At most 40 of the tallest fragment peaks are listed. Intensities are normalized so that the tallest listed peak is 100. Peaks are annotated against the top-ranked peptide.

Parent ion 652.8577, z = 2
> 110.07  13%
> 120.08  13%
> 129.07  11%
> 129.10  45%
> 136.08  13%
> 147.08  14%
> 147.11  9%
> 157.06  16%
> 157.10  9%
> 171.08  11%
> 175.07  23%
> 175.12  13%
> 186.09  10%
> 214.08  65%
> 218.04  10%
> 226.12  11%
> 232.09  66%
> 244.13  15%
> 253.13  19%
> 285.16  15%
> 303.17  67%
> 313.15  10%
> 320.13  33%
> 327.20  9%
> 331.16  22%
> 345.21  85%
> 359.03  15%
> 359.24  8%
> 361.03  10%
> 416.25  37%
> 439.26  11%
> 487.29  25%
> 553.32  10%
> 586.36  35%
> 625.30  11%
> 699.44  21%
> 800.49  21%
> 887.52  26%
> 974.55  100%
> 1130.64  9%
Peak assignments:
y1 +K 147.11
y3 +PT 345.21
y4 +A 416.25
y5 +A 487.29
y6 +V 586.36
y7 +I 699.44
y8 +T 800.49
y9 +S 887.52
y10 +S 974.55
y12 +GV 1130.64
b2 +SS 175.07
b3 +G 232.09
b4 +V 331.16
y1-18 129.10
y3-18 327.20
b2-18 157.06
b3-18 214.08
b4-18 313.15
a2 147.08
a4 303.17
int(GV) 157.10
int(SGV-18) 226.12
int(SGV) 244.13
Leading candidate: SSGVSSTIVAAPTK
Posterior probability: 0.99
Mods: none
Chemical formula: C55H97N15O21
Monoisotopic mass: 1303.6983 Da
Error: +1.9 ppm
Explained intensity: 77%
Cleavages seen: 11 of 13
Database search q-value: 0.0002
Protein match: Drebrins and related actin binding proteins (A0A0F7SLZ2)
Position in protein: 177-190
Neutral mass: 1303.701 Da
Order not fixed by the main ion series: P12-T13

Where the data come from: Biological source: Phaffia rhodozyma. Conditions of this sample: strain: CBS 6938; genotype: wild type; material: cells; time: 12 h culture; extract: K-ε-GG ubiquitin remnant peptide enrichment. Enzymatic digestion was performed using trypsin. The measurements used Q Exactive HF-X as the mass spectrometer and HCD for fragmentation.